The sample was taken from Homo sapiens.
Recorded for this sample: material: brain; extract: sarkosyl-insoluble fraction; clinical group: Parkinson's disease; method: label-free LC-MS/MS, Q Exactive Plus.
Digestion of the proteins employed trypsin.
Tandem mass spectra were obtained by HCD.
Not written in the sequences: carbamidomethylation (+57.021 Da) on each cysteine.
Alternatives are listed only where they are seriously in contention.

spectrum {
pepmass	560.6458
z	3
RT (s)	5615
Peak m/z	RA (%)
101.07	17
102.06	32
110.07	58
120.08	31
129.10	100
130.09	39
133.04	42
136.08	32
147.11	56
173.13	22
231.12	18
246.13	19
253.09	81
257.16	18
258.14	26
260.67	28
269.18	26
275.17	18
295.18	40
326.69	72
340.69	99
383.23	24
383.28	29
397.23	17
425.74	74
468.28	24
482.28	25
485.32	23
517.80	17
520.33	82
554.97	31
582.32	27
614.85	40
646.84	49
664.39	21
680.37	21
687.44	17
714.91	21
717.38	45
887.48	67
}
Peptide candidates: {"RILHCLGLAEEIQK": "very high"}
Mods: only the fixed ones; Elemental formula: C73H126N22O21S; Share of listed intensity explained: 67%; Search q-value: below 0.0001; From protein: Biliverdin reductase A (BLVRA, P53004); Protein positions: 277-290
Fragment ions: y1 at 147.11 | y2 at 275.17 | y6 at 717.38 | y8 at 887.48 | b3 at 383.28 | b4 at 520.33 | b4^2+ at 260.67 | b5 at 680.37 | b5^2+ at 340.69 | b6^2+ at 397.23 | b7^2+ at 425.74 | b8^2+ at 482.28 | b9^2+ at 517.80 | b10^2+ at 582.32 | b11^2+ at 646.84 | y1-18 at 129.10 | y1-17 at 130.09 | y2-18 at 257.16 | y2-17 at 258.14 | p-17^3+ at 554.97 | imm(Q) at 101.07 | imm(E) at 102.06 | imm(H) at 110.07 | imm(C(cam)) at 133.04